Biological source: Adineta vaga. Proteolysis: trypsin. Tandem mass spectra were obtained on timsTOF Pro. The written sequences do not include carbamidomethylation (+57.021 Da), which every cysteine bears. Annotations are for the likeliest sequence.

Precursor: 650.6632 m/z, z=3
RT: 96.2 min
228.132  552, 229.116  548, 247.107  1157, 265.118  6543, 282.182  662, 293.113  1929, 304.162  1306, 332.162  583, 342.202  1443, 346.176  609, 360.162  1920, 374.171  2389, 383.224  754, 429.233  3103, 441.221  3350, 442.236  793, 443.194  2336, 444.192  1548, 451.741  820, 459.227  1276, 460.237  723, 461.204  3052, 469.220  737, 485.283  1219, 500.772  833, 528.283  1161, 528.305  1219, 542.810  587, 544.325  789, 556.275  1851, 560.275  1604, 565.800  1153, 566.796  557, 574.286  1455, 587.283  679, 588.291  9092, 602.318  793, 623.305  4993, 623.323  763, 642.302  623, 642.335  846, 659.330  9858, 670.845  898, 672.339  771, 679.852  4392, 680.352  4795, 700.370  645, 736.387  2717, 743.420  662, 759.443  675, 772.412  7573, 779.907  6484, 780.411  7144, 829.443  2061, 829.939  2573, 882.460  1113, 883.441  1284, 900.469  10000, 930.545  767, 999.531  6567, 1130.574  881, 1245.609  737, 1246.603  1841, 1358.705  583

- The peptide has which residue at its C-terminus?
  The residue is arginine (R).

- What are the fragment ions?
  900.469,y7
659.330,y5
588.291,y4
772.412,y6
780.411,y13++ 13C
999.531,y8
265.118,a2
779.907,y13++
623.305,y10++
680.352,y11++ 13C
679.852,y11++
441.221,y3
429.233,int(SLLD)
461.204,b4-H2O
736.387,y12++
829.939,y14++ 13C
374.171,b3-H2O
829.443,y14++
293.113,b2
360.162,int(LDM)
574.286,b5-H2O
342.202,int(LLD)
304.162,y2
883.441,y7-NH3
459.227,int(LDMV)
565.800,y9++
882.460,y7-H2O
670.845,y11-H2O++
1130.574,y9
1245.609,y10
642.302,y5-NH3
1358.705,y11

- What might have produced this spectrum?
  EYVSLLDMVQLAFHER, 99%

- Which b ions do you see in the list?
  b2.

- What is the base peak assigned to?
  For m/z 900.469, the assignment is y7: the last 7 residues (QLAFHER), charge 1+.